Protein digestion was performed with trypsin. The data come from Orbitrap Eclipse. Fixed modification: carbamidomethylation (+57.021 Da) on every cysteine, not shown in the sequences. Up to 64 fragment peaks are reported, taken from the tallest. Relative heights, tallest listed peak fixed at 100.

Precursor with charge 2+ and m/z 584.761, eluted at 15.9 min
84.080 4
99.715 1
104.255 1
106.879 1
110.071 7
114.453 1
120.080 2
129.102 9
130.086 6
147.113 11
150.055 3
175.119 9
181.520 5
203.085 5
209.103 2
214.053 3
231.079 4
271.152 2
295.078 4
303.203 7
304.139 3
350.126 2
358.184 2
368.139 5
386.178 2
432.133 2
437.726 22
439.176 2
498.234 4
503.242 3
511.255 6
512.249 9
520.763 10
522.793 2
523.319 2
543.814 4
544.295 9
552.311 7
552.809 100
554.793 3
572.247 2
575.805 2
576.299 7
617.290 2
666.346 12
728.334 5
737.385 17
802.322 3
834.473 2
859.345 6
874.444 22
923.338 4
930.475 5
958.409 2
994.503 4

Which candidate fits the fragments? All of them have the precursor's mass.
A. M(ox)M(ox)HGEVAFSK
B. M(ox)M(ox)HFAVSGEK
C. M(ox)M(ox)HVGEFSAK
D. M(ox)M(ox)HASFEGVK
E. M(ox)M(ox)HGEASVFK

Answer: D, M(ox)M(ox)HASFEGVK. b and y ions matched: 6 for A, 6 for B, 6 for C, 9 for D and 6 for E.

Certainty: 0.99
Fragment matches:
immonium K-NH3 84.080
immonium H 110.071
immonium F 120.080
y(1)-H2O 129.102
y(1)-NH3 130.086
y(1) 147.113
b(2)-CH4SO 231.079
b(2) 295.078
y(3) 303.203
b(3)-CH4SO 368.139
b(3) 432.133
y(8)²⁺ 437.726
b(4)-CH4SO 439.176
y(6) 666.346
y(7) 737.385
b(7)-CH4SO 802.322
b(8)-CH4SO 859.345
y(8) 874.444
b(8) 923.338
b(9)-CH4SO 958.409